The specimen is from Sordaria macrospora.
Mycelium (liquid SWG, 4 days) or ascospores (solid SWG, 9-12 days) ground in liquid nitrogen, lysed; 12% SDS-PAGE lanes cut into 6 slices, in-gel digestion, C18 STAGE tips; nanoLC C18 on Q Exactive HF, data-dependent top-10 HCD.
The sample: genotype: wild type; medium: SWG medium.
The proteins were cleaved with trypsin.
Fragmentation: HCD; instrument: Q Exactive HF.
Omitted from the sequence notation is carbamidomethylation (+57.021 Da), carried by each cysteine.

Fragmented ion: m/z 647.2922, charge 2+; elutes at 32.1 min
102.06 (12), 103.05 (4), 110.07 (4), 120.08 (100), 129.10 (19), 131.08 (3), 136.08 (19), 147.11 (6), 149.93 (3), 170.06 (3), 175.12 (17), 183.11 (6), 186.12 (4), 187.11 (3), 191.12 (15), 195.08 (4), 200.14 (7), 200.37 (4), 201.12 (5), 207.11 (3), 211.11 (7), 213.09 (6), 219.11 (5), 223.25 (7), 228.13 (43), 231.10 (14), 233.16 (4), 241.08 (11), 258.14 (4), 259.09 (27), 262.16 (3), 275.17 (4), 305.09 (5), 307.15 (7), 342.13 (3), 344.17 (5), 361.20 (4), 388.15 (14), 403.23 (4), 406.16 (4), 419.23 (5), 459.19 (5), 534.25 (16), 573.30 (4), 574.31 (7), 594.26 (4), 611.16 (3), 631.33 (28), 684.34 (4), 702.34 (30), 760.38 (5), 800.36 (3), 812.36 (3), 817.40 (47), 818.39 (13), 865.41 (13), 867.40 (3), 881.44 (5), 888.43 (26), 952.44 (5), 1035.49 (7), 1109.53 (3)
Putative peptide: EEFAGEGGGVWR
Confidence in the match: 90%
Modifications: none | Elemental formula: C57H80N16O19 | Calculated monoisotopic mass: 1292.5786 Da | Cleavages seen: 8 of 11 | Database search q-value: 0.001 | Protein match: Molybdopterin synthase catalytic subunit (cnxH, A0A8S8ZLD8) | Species: Sordaria macrospora | Precursor neutral mass: 1292.570 Da
Fragment matches:
ion	m/z
immonium F	120.08
y(8)	817.40
y(6)	631.33
b(2)	259.09
y(9)	888.43
y(1)	175.12
FA-28 internal	191.12
a(2)	231.10
b(3)-18	388.15
a(1)	102.06
b(2)-18	241.08
y(5)	574.31
y(10)	1035.49
y(2)-17	344.17
y(7)	760.38
b(4)-18	459.19
FA internal	219.11
y(2)	361.20
b(3)	406.16
y(8)-17	800.36